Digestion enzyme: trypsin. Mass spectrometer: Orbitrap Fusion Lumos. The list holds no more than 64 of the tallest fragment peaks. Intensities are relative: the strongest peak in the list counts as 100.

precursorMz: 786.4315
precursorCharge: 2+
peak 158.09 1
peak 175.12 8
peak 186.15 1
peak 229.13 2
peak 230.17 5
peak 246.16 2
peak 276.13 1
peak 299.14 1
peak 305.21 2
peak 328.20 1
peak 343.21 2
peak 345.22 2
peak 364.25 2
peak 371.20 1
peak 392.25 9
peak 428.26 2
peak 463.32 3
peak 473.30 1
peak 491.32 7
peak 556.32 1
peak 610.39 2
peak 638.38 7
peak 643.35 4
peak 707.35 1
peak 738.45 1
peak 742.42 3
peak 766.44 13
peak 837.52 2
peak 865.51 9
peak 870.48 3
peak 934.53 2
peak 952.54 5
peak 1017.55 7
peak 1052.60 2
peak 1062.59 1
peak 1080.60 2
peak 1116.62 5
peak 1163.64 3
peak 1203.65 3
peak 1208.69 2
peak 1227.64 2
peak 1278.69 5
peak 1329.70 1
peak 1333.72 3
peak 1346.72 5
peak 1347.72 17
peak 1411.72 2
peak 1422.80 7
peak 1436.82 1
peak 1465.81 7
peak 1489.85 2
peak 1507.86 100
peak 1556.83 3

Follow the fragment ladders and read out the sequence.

Taking the precursor at m/z 786.4315 with its charge of 2+, we get a neutral mass of 1570.848 Da.

The y ions, taken from the C-terminus, build up from water plus a proton (19.018):
y1 175.12: +156.10 = R
y2 246.16: +71.04 = A
y3 345.22: +99.06 = V
y? 707.35: +362.13 = a gap, left open
Difference between MH+ and the last y ion: 864.51 = a gap, left open

b series (read from the N-terminus; start 1.007, a proton):
b1 392.25: +391.24 = S with the terminal +304.21
b2 491.32: +99.07 = V
b3 638.38: +147.06 = F
b4 766.44: +128.06 = Q
b5 865.51: +99.07 = V
b6 952.54: +87.03 = S
b7 1080.60: +128.06 = Q
b8 1227.64: +147.04 = M(+15.99)
Going from the last b ion to the whole peptide (MH+ minus water): 326.21 = a gap, left open

(tmtpro)-SVFQVSQM(ox)VAR matches; calculated mass 1570.846 Da.

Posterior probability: 99%
Peak labels: 175.12 -> y1; 246.16 -> y2; 345.22 -> y3; 707.35 -> y6; 392.25 -> b1; 491.32 -> b2; 638.38 -> b3; 766.44 -> b4; 865.51 -> b5; 952.54 -> b6; 1080.60 -> b7; 1227.64 -> b8; 158.09 -> y1-17; 229.13 -> y2-17; 328.20 -> y3-17; 428.26 -> y4-64; 556.32 -> y5-64; 643.35 -> y6-64; 742.42 -> y7-64; 870.48 -> y8-64; 1017.55 -> y9-64; 1116.62 -> y10-64; 473.30 -> b2-18; 934.53 -> b6-18; 1062.59 -> b7-18; 1163.64 -> b8-64; 364.25 -> a1; 463.32 -> a2; 610.39 -> a3; 738.45 -> a4; 837.52 -> a5; 1052.60 -> a7; 305.21 -> whole tag